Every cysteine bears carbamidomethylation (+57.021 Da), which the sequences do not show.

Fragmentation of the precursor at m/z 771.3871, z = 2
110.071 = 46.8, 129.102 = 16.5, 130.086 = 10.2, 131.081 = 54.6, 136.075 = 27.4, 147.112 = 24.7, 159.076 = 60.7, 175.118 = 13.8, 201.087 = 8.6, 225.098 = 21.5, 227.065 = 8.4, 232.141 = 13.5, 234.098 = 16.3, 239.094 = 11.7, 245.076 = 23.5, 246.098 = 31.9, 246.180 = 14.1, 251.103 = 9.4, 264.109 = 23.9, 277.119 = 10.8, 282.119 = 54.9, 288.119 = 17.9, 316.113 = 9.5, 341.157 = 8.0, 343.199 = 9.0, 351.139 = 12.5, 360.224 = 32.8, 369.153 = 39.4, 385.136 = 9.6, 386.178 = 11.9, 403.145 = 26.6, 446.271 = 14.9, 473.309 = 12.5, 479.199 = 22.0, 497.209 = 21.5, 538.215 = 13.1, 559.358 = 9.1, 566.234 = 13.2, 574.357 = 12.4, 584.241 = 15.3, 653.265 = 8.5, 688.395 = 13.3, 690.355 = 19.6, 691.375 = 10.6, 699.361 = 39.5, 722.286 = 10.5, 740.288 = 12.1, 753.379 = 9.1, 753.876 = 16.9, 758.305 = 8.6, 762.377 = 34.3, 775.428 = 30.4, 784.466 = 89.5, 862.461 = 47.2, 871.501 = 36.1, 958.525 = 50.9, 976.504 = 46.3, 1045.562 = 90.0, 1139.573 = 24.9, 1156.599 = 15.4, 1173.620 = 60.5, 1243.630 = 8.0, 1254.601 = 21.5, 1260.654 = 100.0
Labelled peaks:
imm. H: 110.07
y1: 175.12
internal-SH: 225.10
y2: 232.14
b3-H2O: 264.11
b3: 282.12
a4: 341.16
internal-GALT: 343.20
b4-H2O: 351.14
b4: 369.15
y4: 446.27
b5-H2O: 479.20
b5: 497.21
y5: 559.36
b6-H2O: 566.23
b6: 584.24
b7-H2O: 653.27
y14-H2O 2+: 690.36
y14 2+: 699.36
b8-H2O: 740.29
b8: 758.31
precursor-H2O 2+: 762.38
y8: 784.47
y9: 871.50
y10: 958.53
y11: 1045.56
y12-NH3: 1156.60
y12: 1173.62
y13-NH3: 1243.63
y13: 1260.65
Match: GSHSQSSSPGALTLGR, probability 99%
Chemical formula: C62H104N22O24
Theoretical neutral mass: 1540.7594 Da
Share of listed intensity explained: 56%
Taxon: Mus musculus
Probably co-isolated: SAEDYNSSNTLNVK [z=2] - y1 147.11, b2 159.08, y2 246.18, b3 288.12, y3 360.22, b4 403.15, y4 473.31, y5 574.36, y6 688.40, y7 775.43, y8 862.46, y9 976.50, y10 1139.57, y11 1254.60

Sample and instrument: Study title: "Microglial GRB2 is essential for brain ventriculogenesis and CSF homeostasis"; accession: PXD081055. Species: Mus musculus. Sample conditions: material: whole brain; genotype: wild type (Grb2 fl/fl control). The enzyme used for digestion was trypsin. Instrument and fragmentation method: Q Exactive Plus, HCD.